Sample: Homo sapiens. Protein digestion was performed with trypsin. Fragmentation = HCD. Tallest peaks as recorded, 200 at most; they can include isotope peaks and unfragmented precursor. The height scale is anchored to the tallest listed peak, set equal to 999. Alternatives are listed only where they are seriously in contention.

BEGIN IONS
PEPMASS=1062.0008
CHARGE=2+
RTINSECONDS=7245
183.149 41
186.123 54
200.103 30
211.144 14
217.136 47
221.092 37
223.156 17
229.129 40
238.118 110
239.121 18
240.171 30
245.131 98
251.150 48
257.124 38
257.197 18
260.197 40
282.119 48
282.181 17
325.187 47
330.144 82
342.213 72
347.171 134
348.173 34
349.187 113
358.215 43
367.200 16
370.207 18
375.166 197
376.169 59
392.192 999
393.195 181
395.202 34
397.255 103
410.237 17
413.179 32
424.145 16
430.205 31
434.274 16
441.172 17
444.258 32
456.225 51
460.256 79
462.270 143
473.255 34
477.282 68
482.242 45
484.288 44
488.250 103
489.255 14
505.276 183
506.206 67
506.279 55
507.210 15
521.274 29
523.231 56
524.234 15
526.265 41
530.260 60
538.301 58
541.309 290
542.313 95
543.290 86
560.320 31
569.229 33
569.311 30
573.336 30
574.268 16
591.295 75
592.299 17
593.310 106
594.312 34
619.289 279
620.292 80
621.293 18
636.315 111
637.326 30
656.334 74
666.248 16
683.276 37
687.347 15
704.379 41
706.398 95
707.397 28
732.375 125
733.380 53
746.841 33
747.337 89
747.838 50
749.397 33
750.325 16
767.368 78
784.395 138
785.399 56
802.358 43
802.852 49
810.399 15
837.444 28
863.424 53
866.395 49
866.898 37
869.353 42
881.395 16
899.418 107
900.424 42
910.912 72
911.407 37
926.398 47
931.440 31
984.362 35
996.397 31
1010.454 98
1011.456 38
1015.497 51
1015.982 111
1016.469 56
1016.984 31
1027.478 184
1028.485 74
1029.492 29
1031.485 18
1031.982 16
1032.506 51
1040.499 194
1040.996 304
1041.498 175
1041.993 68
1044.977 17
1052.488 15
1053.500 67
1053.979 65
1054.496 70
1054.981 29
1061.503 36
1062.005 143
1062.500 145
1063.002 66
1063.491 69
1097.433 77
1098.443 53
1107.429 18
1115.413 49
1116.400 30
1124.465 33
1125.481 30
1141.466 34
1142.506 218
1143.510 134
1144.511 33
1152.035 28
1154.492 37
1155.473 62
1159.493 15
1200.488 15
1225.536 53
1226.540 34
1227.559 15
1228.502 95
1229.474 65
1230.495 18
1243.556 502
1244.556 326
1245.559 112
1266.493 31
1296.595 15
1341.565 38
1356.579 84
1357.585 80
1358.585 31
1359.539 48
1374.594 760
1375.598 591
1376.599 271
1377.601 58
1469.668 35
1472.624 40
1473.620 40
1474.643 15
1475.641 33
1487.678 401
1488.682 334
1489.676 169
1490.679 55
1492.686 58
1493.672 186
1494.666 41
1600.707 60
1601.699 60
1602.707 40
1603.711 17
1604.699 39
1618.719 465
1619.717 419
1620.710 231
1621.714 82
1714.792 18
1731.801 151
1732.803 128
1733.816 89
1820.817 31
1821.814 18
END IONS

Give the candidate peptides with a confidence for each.
1. (carb)-YGKIMIMTDQDQDGSHIK 0.95

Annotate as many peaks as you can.
392.19 (b3+), 1374.59 (y12+), 1375.60 (y12+ isotope), 1243.56 (y11+), 1618.72 (y14+), 1619.72 (y14+ isotope), 1487.68 (y13+), 1488.68 (y13+ isotope), 1244.56 (y11+ isotope), 541.31 (y5+), 619.29 (b5-NH3+), 1376.60 (y12+ 2nd isotope), 1620.71 (y14+ 2nd isotope), 1142.51 (y10+), 375.17 (b3-NH3+), 1027.48 (y9+), 505.28 (b4+), 393.20 (b3+ isotope), 1489.68 (y13+ 2nd isotope), 1731.80 (y15+), 784.40 (y7+), 1143.51 (y10+ isotope), 1732.80 (y15+ isotope), 732.38 (b6-NH3+), 1245.56 (y11+ 2nd isotope), 636.32 (b5+), 899.42 (y8+), 397.26 (y3+), 488.25 (b4-NH3+), 245.13 (int IM), 1010.45 (y9-NH3+), 542.31 (y5+ isotope), 1733.82 (y15+ 2nd isotope), 1356.58 (y12-H2O+), 1621.71 (y14+ 3rd isotope), 1357.59 (y12-H2O+ isotope), 620.29 (b5-NH3+ isotope), 767.37 (y7-NH3+), 1028.49 (y9+ isotope), 656.33 (y6+), 477.28 (a4+), 1601.70 (y14-H2O+ isotope), 1600.71 (y14-H2O+), 376.17 (int MIM), 1377.60 (y12+ 3rd isotope), 785.40 (y7+ isotope), 1490.68 (y13+ 3rd isotope), 506.28 (b4+ isotope), 186.12 (int GK), 733.38 (b6-NH3+ isotope), 1225.54 (y11-H2O+), 251.15 (int HI), 282.12 (int GSH), 217.14 (int IM-CO), 484.29 (y4+), 358.22 (int IMI), 900.42 (y8+ isotope), 260.20 (y2+), 1602.71 (y14-H2O+ 2nd isotope), 1011.46 (y9-NH3+ isotope), 1469.67 (y13-H2O+), 1226.54 (y11-H2O+ isotope), 395.20 (int GSHI), 749.40 (b6+), 1144.51 (y10+ 2nd isotope), 1358.59 (y12-H2O+ 2nd isotope), 1029.49 (y9+ 2nd isotope), 621.29 (b5-NH3+ 2nd isotope), 223.16 (int HI-CO), 1603.71 (y14-H2O+ 3rd isotope), 489.26 (int IMIM)